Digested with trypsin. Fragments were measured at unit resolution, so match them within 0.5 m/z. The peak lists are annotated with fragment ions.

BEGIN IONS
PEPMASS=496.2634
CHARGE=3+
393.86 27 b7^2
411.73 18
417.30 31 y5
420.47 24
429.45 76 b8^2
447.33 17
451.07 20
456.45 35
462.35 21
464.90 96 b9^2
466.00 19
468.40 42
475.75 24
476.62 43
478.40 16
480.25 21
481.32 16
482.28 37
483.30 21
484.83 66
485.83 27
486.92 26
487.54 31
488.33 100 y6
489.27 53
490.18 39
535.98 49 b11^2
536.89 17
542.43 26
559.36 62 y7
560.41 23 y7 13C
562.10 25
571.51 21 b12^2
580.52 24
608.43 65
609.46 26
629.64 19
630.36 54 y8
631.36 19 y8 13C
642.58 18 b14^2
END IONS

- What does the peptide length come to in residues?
  Length: 16 residues.

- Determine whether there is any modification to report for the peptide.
  No.

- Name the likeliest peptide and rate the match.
  KKEEAEAAAAAAAAGK
Conf.: 99%
Runners-up: none in contention

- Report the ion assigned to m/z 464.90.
  At m/z 464.90 the ion is b9^2, which denotes the first 9 residues (KKEEAEAAA), charge 2+.

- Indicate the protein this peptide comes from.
  Uncharacterized protein (CHLRE_12g494100v5, A0A2K3D1T9), residues 145 to 160.